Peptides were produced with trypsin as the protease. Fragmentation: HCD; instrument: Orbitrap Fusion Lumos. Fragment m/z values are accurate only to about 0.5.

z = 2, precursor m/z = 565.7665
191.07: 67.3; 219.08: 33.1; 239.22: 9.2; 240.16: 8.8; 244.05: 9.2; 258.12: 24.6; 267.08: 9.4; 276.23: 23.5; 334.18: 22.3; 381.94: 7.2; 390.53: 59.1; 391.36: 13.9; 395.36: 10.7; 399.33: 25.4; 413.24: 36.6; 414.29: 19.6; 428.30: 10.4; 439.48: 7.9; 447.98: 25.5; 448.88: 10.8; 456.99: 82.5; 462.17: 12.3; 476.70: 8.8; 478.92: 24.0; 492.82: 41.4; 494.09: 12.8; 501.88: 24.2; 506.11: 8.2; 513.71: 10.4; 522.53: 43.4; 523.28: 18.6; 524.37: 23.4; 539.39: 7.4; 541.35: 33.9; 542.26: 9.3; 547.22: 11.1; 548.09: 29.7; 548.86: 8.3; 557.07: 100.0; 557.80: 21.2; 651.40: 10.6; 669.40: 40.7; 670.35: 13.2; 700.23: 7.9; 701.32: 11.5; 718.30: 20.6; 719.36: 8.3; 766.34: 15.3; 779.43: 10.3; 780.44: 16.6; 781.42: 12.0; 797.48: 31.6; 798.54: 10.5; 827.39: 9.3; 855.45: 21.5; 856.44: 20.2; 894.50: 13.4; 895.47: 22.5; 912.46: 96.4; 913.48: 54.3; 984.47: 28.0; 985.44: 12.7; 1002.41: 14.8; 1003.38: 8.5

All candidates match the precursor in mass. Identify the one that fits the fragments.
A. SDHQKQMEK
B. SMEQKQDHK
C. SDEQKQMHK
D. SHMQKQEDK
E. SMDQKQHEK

The answer is SMDQKQHEK, option E.

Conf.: 99%
Fragment annotation:
- 557.07: p-H2O^2
- 912.46: y7
- 456.99: y7^2
- 191.07: a2
- 913.48: y7 iso1
- 522.53: y8^2
- 492.82: b8^2
- 669.40: y5
- 413.24: y3
- 541.35: y4
- 219.08: b2
- 797.48: y6
- 984.47: b8
- 399.33: y6^2
- 276.23: y2
- 895.47: y7-NH3
- 334.18: b3
- 855.45: b7
- 718.30: b6
- 523.28: y4-H2O
- 780.44: y6-NH3
- 894.50: y7-H2O
- 670.35: y5 iso1
- 985.44: b8 iso1
- 462.17: b4
- 701.32: b6-NH3
- 651.40: y5-H2O
- 798.54: y6 iso1
- 779.43: y6-H2O
- 542.26: y4 iso1
- 827.39: a7
- 719.36: b6 iso1
- 700.23: b6-H2O